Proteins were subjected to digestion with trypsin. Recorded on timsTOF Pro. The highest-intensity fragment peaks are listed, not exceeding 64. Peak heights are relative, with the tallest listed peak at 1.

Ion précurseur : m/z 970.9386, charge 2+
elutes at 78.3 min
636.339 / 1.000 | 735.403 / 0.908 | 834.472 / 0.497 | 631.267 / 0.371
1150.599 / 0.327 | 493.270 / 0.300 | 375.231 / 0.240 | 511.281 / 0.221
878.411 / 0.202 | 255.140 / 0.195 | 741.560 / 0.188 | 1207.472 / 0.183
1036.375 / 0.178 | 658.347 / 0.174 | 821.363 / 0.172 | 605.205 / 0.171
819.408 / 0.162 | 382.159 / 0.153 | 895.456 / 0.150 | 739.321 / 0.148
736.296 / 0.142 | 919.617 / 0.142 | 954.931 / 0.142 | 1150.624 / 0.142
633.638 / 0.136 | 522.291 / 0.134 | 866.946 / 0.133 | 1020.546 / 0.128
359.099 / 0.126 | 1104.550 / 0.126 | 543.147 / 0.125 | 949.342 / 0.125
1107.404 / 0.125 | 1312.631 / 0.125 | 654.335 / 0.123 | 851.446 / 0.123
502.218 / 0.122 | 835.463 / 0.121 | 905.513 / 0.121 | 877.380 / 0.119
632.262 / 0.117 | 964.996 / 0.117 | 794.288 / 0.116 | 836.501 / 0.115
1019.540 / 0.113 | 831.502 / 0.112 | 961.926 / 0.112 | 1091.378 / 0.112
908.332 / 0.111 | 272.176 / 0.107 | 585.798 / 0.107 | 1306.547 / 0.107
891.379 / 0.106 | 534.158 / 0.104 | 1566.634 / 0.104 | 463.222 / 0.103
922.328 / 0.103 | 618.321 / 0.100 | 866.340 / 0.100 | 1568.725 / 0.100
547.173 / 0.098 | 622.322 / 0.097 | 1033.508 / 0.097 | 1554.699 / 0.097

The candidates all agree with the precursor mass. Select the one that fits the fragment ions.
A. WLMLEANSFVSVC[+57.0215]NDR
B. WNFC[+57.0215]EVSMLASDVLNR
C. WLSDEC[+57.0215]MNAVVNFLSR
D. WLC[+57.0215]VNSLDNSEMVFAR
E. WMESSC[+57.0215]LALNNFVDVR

Best fit: C
b and y ions that find a matching peak: 1 for A, 0 for B, 12 for C, 1 for D and 1 for E.

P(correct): 99%
Annotation:
375.23	y(3)
522.29	y(4)
636.34	y(5)
735.40	y(6)
834.47	y(7)
905.51	y(8)
1019.54	y(9)
1150.60	y(10)
1554.70	y(13)
821.36	y(14)^2
502.22	b(4)
631.27	b(5)
922.33	b(7)
1036.38	b(8)
1107.40	b(9)
1566.63	b(13)
618.32	y(5)-H2O
272.18	a(2)
961.93	p-H2O^2
1020.55	y(9)+i